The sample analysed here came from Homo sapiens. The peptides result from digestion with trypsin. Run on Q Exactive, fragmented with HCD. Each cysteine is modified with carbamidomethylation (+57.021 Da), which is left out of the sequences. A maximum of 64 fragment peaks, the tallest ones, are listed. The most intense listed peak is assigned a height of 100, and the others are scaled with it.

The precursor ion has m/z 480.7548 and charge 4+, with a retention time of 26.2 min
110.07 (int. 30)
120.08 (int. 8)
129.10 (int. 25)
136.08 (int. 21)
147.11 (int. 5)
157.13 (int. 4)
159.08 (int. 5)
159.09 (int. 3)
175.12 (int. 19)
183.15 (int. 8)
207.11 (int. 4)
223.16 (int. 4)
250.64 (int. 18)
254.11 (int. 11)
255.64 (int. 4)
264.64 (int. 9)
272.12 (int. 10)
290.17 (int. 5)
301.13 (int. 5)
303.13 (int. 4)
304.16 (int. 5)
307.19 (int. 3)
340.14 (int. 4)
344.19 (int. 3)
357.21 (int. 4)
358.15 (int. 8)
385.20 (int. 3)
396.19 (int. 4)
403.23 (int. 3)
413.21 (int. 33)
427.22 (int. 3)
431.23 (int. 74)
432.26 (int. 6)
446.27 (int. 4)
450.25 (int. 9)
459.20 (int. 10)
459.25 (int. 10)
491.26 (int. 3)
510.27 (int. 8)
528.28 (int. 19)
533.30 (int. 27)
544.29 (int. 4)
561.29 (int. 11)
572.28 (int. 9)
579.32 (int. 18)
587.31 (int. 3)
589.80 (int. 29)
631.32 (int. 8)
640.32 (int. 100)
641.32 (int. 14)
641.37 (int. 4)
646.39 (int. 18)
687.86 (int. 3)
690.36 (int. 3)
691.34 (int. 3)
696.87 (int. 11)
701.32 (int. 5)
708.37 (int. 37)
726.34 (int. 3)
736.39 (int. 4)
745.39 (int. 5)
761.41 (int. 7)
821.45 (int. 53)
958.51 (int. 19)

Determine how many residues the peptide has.
17 residues.

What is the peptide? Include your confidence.
1) KTGGSPITGYHLEFKER | high, 99%

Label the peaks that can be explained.
y10^2: 640.32
b5: 431.23
y6: 821.45
y5: 708.37
b5-H2O: 413.21
immonium H: 110.07
y9^2: 589.80
immonium Y: 136.08
y1: 175.12
b6: 528.28
y7: 958.51
y4: 579.32
y8^2: 561.29
y11^2: 696.87
int TGYH: 459.20
b6^2: 264.64
immonium F: 120.08
y10-H2O^2: 631.32
b6-H2O: 510.27
int GYH: 358.15
y3: 432.26
int TG: 159.08
y2: 304.16
y4^2: 290.17
int YH: 301.13
y12^2: 745.39
int TGGS: 303.13
b7: 641.37
y12-H2O^2: 736.39
b6-H2O^2: 255.64
b5-H2O^2: 207.11
y11-H2O^2: 687.86
a5: 403.23
y10^3: 427.22
y5-NH3: 691.34
b4: 344.19
y5-H2O: 690.36

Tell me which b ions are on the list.
b4, b5, b6 and b7.